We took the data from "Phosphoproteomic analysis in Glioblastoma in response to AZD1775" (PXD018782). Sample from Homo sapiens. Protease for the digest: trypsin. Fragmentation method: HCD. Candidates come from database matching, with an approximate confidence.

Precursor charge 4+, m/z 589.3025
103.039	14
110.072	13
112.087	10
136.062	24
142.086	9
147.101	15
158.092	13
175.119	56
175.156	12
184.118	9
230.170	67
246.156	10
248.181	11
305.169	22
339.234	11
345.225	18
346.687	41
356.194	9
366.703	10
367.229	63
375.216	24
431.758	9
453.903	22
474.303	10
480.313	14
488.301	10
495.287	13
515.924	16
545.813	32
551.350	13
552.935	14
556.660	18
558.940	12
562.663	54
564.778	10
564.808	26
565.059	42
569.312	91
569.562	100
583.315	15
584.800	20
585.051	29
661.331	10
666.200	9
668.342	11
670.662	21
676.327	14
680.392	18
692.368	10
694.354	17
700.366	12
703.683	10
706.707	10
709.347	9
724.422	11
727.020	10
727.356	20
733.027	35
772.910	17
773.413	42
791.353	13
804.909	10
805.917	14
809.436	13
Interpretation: (tmt)-HIAEEADRK(tmt)Y(ph)EEVAR
Probability correct: 99%
PTMs: a TMT 6/10/11-plex tag on the N-terminus, a TMT 6/10/11-plex tag on K9 and phosphorylation on Y10; Formula: C93[13C]8H163N26[15N]2O34P; Calculated mass: 2353.1833 Da; Precursor error: -1.0 ppm; Explained intensity: 38%; Cleavages seen: 9 of 14; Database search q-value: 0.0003; Observed mass: 2353.181 Da
Peak labels: 110.072 immonium H, 112.087 immonium R-NH3, 158.092 y1-NH3, 175.119 y1, 184.118 b1(2+), 230.170 whole tag, 246.156 y2, 339.234 a1, 345.225 y3, 367.229 b1, 453.903 y8(3+), 480.313 b2, 515.924 y10(3+), 551.350 b3, 558.940 y11(3+), 564.808 p-H3PO4(4+), 565.059 p-H3PO4(4+)+i, 584.800 p-H2O(4+), 585.051 p-NH3(4+), 670.662 b12(3+), 680.392 b4, 703.683 b13(3+), 809.436 b5